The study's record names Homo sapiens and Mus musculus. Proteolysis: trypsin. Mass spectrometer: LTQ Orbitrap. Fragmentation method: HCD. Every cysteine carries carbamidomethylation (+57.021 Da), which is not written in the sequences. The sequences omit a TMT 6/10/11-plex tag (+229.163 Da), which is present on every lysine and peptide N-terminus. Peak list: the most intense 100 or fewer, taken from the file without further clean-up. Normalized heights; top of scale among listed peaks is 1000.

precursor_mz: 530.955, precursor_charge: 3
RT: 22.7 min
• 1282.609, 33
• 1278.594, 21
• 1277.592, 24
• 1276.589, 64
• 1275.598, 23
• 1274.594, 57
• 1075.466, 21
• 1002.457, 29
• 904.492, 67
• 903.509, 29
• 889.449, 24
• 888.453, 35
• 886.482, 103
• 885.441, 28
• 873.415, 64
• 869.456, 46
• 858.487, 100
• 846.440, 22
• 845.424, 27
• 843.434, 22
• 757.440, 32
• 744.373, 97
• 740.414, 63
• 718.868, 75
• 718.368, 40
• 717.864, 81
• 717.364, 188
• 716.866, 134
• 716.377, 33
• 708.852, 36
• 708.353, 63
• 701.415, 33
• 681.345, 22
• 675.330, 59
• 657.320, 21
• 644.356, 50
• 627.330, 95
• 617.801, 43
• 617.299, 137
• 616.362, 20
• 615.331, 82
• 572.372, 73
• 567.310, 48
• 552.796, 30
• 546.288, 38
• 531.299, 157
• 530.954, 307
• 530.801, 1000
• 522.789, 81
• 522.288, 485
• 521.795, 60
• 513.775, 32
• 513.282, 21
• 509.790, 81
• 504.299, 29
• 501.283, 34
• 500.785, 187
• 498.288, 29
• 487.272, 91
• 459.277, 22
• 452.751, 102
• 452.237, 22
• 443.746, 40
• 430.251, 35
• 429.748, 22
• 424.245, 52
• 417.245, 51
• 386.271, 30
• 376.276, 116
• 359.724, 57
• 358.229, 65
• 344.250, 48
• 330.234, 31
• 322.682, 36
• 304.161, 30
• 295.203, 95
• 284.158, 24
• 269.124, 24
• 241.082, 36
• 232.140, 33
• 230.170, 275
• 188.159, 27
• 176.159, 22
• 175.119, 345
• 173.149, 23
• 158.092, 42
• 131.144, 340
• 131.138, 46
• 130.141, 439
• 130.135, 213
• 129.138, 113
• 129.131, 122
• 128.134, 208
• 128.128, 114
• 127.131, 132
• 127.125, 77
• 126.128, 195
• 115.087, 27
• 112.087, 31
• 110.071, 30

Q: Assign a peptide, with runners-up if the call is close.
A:
- QEQEEEGRK - 99%

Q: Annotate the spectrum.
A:
- imm(R-NH3), 112.09
- tag reporter, 126.13
- tag reporter, 127.13
- tag reporter, 127.13
- tag reporter, 128.13
- tag reporter, 128.13
- tag reporter, 129.13
- tag reporter, 129.14
- tag reporter, 130.14
- tag reporter, 130.14
- tag reporter, 131.14
- tag reporter, 131.14
- whole tag, 230.17
- y3++, 295.20
- a1, 330.23
- b1, 358.23
- y4++, 359.72
- y1, 376.28
- y5++, 424.25
- a2, 459.28
- b2, 487.27
- prec+++, 530.95
- y7++, 552.80
- y3-NH3, 572.37
- b3, 615.33
- y4-NH3, 701.42
- a4, 716.38
- b4, 744.37
- a5, 845.42
- b5, 873.42
- b6, 1002.46

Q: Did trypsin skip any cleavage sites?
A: Uncut after R8; total 1.

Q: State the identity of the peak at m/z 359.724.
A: That peak, m/z 359.724, is y4++: the last 4 residues (EGRK), charge 2+.

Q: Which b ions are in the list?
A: b1, b2, b3, b4, b5 and b6.